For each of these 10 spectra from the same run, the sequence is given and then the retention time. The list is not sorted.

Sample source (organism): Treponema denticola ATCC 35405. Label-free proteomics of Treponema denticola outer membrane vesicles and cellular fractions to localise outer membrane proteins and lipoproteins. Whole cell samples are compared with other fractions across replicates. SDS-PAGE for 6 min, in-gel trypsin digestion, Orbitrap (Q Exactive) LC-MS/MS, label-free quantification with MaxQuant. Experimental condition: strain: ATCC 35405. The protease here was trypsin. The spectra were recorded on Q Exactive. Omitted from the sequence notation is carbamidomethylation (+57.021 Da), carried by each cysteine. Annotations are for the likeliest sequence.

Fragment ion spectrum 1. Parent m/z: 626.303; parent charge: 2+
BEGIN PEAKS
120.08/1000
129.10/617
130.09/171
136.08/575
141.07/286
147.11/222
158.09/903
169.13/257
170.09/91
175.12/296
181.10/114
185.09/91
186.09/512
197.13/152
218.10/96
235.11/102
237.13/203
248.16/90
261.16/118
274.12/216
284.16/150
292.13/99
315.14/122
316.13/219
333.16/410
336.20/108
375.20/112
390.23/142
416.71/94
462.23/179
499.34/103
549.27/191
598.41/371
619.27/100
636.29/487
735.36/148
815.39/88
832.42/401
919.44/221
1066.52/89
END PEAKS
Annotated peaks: y1 147.11; y2 261.16; y3 375.20; y4 462.23; y5 549.27; y6 636.29; y7 735.36; y8 832.42; y8²⁺ 416.71; y9 919.44; y10 1066.52; b2 186.09; b3 333.16; y1-H2O 129.10; y1-NH3 130.09; y6-NH3 619.27; y8-NH3 815.39; b3-H2O 315.14; b3-NH3 316.13; a2 158.09; int(PV-CO) 169.13; int(SP) 185.09; int(PV) 197.13; int(FS) 235.11; int(SPV) 284.16; imm. F 120.08
Candidate peptides:
* NAFSPVSSSNNK (almost certain, 99%)
RT: 30.6 min

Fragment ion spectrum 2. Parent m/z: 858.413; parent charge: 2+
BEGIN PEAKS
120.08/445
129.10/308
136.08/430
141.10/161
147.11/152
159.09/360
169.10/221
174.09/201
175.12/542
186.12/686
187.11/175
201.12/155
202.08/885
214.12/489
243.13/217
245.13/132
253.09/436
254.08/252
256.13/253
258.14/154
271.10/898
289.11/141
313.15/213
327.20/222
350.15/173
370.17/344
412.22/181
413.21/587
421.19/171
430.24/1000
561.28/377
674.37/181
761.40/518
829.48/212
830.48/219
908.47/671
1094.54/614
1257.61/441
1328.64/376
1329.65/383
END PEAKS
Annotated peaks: y1 175.12; y4 430.24; y5 561.28; y6 674.37; y7 761.40; y8 908.47; y9 1094.54; y10 1257.61; y11 1328.64; b2 202.08; b3 289.11; y2-NH3 245.13; y4-NH3 413.21; b3-H2O 271.10; b4-H2O 370.17; a2 174.09; int(PA-CO) 141.10; int(PA) 169.10; int(SV) 187.11; int(SL) 201.12; int(PAS) 256.13; int(SVA) 258.14; int(YW) 350.15; int(AYW) 421.19; imm. F 120.08; imm. Y 136.08; imm. W 159.09; y11+i 1329.65
Candidate peptides:
* NSSVAYWFSLMPASR (almost certain, 99%)
RT: 78.7 min

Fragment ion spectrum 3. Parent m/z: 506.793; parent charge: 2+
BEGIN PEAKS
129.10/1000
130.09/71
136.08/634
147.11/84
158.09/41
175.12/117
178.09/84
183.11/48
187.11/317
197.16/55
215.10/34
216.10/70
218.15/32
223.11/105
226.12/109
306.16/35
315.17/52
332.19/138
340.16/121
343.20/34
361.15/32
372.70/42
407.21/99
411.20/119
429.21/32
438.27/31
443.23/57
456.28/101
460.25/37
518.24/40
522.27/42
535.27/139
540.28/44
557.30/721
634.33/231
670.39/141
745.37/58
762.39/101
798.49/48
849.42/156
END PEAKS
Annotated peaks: y1 147.11; y2 218.15; y3 332.19; y4 460.25; y5 557.30; y6 670.39; y7 798.49; b2 215.10; b3 343.20; b4 456.28; y1-H2O 129.10; y1-NH3 130.09; y3-NH3 315.17; y4-NH3 443.23; y5-NH3 540.28; b4-H2O 438.27; a2 187.11; int(PQN) 340.16; int(PQNA) 411.20
Candidate peptides:
* DVKIPQNAK (almost certain, 99%)
Another precursor seems to contribute: YSQVQTMR [z=2] - y1 175.12; y2 306.16; y3 407.21; y4 535.27; y5 634.33; y6 762.39; y7 849.42
RT: 26.7 min

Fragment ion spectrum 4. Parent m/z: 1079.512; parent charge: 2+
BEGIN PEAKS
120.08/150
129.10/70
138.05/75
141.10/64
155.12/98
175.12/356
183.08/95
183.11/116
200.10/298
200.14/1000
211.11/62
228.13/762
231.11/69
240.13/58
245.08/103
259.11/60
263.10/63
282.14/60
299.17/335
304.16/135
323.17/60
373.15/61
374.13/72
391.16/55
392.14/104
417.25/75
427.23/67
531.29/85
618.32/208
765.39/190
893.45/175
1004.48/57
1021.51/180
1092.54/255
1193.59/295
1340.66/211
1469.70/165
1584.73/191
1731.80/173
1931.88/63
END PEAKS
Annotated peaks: y1 175.12; y2 304.16; y3 417.25; y4 531.29; y5 618.32; y6 765.39; y7 893.45; y8 1021.51; y9 1092.54; y10 1193.59; y11 1340.66; y12 1469.70; y13 1584.73; y14 1731.80; b2 228.13; b3 299.17; b4 427.23; y8-NH3 1004.48; b2-NH3 211.11; b3-NH3 282.14; a2 200.14; int(AQ) 200.10; int(DE) 245.08; int(FD) 263.10; int(FDE-H2O) 374.13; int(QFD) 391.16; int(FDE) 392.14; imm. F 120.08
Candidate peptides:
* NIAQFDEFTAQQFSNIER (almost certain, 99%)
RT: 76.6 min

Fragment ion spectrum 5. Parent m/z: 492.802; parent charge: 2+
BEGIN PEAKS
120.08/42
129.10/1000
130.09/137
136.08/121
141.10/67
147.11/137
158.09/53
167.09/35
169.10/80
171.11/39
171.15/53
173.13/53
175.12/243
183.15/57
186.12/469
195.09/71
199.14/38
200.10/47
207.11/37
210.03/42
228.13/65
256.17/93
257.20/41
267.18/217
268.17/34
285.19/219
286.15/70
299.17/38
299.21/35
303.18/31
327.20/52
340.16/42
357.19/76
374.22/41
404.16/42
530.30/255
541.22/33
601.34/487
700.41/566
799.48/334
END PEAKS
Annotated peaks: y1 175.12; y2 303.18; y3 374.22; y5 530.30; y6 601.34; y7 700.41; y8 799.48; b2 186.12; b3 285.19; y1-NH3 158.09; y2-NH3 286.15; y3-NH3 357.19; b2-NH3 169.10; b3-H2O 267.18; b3-NH3 268.17; a3 257.20; int(VA) 171.11; int(VV-CO) 171.15; int(VV) 199.14; int(AQ) 200.10; int(VAG) 228.13; int(VAQ) 299.17; int(VVAG) 327.20
Candidate peptides:
* GKVVAGVAQR (almost certain, 99%)
RT: 23.6 min

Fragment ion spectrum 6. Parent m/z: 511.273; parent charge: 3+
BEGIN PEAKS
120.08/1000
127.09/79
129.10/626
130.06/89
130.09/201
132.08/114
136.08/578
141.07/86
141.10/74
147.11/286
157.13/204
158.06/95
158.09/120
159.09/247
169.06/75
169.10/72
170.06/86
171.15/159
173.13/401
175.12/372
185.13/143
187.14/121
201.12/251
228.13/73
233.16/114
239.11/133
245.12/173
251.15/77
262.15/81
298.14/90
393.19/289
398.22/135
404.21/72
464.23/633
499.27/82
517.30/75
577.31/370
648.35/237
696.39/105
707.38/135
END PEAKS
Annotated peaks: y1 175.12; y2 262.15; y3 393.19; y4 464.23; y5 577.31; y6 648.35; b3 398.22; b4 499.27; y1-NH3 158.09; y2-NH3 245.12; a2 233.16; int(AL-CO) 157.13; int(AL) 185.13; int(LN) 228.13; int(HT) 239.11; int(LH) 251.15; imm. F 120.08
Candidate peptides:
* FLHTLNGTALAMSR (almost certain, 99%)
RT: 58.4 min

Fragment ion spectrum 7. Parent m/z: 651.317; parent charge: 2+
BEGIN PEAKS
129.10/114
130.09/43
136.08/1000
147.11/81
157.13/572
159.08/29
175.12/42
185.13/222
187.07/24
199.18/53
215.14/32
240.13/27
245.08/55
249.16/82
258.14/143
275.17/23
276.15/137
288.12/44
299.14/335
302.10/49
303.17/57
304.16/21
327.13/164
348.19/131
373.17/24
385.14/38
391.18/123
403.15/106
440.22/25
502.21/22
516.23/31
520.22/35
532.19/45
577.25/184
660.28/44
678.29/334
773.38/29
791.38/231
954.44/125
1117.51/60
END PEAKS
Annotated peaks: y1 147.11; y2 276.15; y3 391.18; y4 520.22; y5 577.25; y6 678.29; y7 791.38; y8 954.44; y9 1117.51; b2 185.13; b3 348.19; y1-H2O 129.10; y1-NH3 130.09; y2-H2O 258.14; y3-H2O 373.17; y4-H2O 502.21; y6-H2O 660.28; a2 157.13; int(TG) 159.08; int(GE) 187.07; int(IT) 215.14; int(ED) 245.08; int(TGE) 288.12; int(YY-CO) 299.14; int(GED) 302.10; int(YY) 327.13; int(TGED) 403.15; int(IYY) 440.22; imm. Y 136.08
Candidate peptides:
* AIYYITGEDEK (almost certain, 99%)
RT: 49.8 min

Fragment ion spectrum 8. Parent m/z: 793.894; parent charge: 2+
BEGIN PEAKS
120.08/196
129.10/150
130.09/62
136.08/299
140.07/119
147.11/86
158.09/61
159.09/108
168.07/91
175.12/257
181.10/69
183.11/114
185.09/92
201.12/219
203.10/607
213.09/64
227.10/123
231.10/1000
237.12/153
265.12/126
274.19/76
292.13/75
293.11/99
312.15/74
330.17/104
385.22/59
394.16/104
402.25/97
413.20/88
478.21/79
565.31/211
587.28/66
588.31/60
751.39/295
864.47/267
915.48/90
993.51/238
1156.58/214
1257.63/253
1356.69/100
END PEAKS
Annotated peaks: y1 175.12; y2 274.19; y3 402.25; y4 565.31; y5 751.39; y6 864.47; y7 993.51; y8 1156.58; y9 1257.63; y10 1356.69; b2 231.10; b3 330.17; y1-NH3 158.09; y3-NH3 385.22; b2-H2O 213.09; b3-H2O 312.15; b4-H2O 413.20; a2 203.10; int(VT-H2O) 183.11; int(VT) 201.12; int(TY-CO) 237.12; int(TY) 265.12; int(YQ) 292.13; int(YE) 293.11; int(TYE) 394.16; int(WYQ) 478.21; imm. Y 136.08; imm. W 159.09
Candidate peptides:
* TEVTYELWYQVR (almost certain, 99%)
RT: 74.9 min

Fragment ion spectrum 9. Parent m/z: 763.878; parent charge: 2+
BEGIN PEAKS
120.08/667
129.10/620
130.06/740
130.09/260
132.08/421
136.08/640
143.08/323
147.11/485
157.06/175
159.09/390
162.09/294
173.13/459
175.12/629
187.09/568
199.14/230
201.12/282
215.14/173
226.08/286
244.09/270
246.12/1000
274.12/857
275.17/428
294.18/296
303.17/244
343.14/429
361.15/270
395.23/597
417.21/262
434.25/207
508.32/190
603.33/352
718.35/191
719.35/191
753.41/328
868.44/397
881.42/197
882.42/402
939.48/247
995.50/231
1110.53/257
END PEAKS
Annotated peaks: y1 147.11; y2 294.18; y3 395.23; y4 508.32; y7 753.41; y8 868.44; y9 939.48; b2 274.12; b3 361.15; y1-H2O 129.10; y1-NH3 130.09; b3-H2O 343.14; a2 246.12; int(SL-CO) 173.13; int(SL) 201.12; int(IT) 215.14; imm. F 120.08; imm. W 159.09
Candidate peptides:
* SWSLNADSSAITFK (almost certain, 99%)
RT: 73.6 min

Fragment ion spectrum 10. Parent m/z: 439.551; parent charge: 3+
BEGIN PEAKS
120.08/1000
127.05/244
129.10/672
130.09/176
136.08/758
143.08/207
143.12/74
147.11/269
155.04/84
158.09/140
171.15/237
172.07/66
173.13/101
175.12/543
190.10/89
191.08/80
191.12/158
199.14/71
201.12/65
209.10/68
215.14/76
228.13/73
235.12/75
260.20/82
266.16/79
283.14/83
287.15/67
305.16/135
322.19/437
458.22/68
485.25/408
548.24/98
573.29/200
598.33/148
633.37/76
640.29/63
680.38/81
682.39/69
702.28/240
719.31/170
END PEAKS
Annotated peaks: y1 175.12; y2 322.19; y3 485.25; y4 598.33; y8²⁺ 573.29; b2 172.07; b6 719.31; y1-NH3 158.09; y2-NH3 305.16; b2-NH3 155.04; b4-NH3 458.22; b6-NH3 702.28; int(FRED) 548.24; imm. F 120.08; imm. Y 136.08
Candidate peptides:
* GNFREDLYFR (almost certain, 99%)
RT: 53.4 min